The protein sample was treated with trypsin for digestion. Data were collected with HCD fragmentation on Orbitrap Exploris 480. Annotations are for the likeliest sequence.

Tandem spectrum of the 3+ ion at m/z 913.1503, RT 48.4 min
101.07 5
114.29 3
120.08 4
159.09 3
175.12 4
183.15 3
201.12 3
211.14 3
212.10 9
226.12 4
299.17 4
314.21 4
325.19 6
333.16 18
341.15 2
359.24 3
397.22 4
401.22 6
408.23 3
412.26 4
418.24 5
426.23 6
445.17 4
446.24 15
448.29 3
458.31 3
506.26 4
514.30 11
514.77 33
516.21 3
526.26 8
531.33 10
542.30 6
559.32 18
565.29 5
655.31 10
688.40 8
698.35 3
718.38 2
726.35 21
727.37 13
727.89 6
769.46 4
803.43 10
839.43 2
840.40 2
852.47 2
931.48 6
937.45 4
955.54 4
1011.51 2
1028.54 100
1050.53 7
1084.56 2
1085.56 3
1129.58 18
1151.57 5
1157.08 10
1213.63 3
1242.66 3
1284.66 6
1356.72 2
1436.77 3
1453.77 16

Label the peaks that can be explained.
1028.54,y9
514.77,y9(2+)
726.35,int(PIWEEA)
1129.58,y10
559.32,b5
333.16,b3
1453.77,y13
446.24,b4
803.43,y7
655.31,int(PIWEE)
531.33,a5
212.10,int(PN)
688.40,y6
526.26,int(PIWE)
426.23,int(PNLT)
931.48,y8
325.19,int(PNL)
1284.66,b11
542.30,b5-17
101.07,imm. Q
565.29,y10(2+)
418.24,a4
120.08,imm. F
299.17,int(GQL)
955.54,b8
397.22,int(PIW)
769.46,b7
412.26,int(GQLL)
506.26,y9-17(2+)
226.12,int(PQ)
175.12,y1
445.17,int(WEE)
211.14,int(LP)
1213.63,b10
359.24,y3
159.09,imm. W
516.21,int(WEEA)
183.15,int(LP-28)
458.31,y4
1011.51,y9-17
341.15,int(PQD)
1356.72,y12
718.38,y13-18(2+)

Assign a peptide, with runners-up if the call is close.
FGQLLPIWEEAPNLTPQDTEVLAR [99%]